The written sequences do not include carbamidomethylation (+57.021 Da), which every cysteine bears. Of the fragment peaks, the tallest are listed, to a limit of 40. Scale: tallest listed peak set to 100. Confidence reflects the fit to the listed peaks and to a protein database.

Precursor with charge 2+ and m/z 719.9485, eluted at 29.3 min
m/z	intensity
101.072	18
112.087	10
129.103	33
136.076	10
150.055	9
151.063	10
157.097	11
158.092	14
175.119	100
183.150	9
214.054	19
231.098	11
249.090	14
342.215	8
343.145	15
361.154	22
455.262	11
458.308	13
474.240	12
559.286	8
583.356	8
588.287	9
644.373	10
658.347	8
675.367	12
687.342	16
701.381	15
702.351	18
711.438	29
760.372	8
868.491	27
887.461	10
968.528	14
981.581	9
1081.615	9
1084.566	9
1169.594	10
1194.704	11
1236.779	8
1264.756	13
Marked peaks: 175.119 -> y1, 711.438 -> prec-NH3²⁺, 968.528 -> y9-NH3, 158.092 -> y1-NH3, 458.308 -> y4, 1194.704 -> y11-NH3, 644.373 -> y6, 112.087 -> imm. R-NH3, 981.581 -> b9, 1081.615 -> y10-NH3, 583.356 -> b11²⁺
Interpretation: KVLIANRGEIAVR
Confidence in the match: highly likely
Close rivals: n/a
Modifications: none
Chemical formula: C63H115N21O17
Intensity explained: 37%
Species: Streptomyces peucetius

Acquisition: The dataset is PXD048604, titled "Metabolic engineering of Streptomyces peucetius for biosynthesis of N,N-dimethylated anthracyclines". The sample was prepared from Streptomyces peucetius subsp. caesius. The protease here was trypsin. Instrument: Q Exactive HF; fragmentation: HCD.